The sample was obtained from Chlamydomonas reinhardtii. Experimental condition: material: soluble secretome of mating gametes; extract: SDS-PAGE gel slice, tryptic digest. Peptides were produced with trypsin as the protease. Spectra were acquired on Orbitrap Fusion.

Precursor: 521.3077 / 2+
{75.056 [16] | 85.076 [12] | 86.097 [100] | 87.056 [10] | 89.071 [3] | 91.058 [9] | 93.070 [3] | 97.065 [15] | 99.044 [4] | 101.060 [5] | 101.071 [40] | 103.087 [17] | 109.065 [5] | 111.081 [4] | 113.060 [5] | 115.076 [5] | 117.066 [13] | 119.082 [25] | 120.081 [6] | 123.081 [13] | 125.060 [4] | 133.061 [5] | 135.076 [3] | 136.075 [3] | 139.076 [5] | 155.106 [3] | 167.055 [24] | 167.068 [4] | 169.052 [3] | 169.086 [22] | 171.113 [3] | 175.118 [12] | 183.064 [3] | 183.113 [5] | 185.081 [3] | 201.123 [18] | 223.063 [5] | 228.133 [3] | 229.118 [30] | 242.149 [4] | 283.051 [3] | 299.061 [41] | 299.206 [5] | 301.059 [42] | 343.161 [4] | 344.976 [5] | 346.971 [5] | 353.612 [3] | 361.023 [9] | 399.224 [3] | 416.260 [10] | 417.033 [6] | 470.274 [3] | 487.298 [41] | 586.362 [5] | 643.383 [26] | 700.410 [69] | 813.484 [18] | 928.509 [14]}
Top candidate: LDLGGVAAAVR, 99%
Chemical formula: C45H80N14O14
Mass error: +2.9 ppm
Matched intensity: 46%
Cleavages seen: 8 of 10
Identified fragments: 86.097 -> L/I immonium, 171.113 -> int LG, 175.118 -> y1, 201.123 -> a2, 228.133 -> int LGG, 229.118 -> b2, 242.149 -> int VAA, 343.161 -> int DLGG, 399.224 -> b4, 416.260 -> y4, 470.274 -> y5-NH3, 487.298 -> y5, 586.362 -> y6, 643.383 -> y7, 700.410 -> y8, 813.484 -> y9, 928.509 -> y10